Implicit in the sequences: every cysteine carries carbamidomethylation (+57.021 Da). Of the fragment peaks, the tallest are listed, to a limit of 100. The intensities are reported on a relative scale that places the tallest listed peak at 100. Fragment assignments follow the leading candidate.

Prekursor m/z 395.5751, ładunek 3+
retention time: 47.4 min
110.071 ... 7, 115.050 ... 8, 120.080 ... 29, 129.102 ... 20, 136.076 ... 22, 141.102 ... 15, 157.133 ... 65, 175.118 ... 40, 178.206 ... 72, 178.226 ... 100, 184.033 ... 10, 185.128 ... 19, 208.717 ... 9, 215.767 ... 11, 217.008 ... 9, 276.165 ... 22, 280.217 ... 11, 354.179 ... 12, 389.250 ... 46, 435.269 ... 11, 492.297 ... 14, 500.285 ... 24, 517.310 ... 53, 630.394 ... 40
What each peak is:
175.118	y1
276.165	y2
389.250	y3
517.310	y4
630.394	y5
185.128	b2
500.285	y4-17
157.133	a2
Candidate: ALQK[GG]LQLTR - 99%
Modifications: a diglycine remnant of ubiquitin on K4; Elemental formula: C51H93N17O15; Monoisotopic mass: 1183.7037 Da; Matched intensity: 46%; Source protein: Protein GUCD1 (GUCD1, Q96NT3); Residues: 56-64; Observed mass: 1183.703 Da

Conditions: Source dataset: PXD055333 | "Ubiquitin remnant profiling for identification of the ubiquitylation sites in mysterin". Origin (species): Homo sapiens. The sample: strain: HEK293T; material: cells; genotype: mysterin RING finger mutant (H4014N) overexpression; extract: K-ε-GG ubiquitin remnant peptide enrichment. The protease used was trypsin. Note that the data were acquired on Orbitrap Fusion Lumos with HCD fragmentation.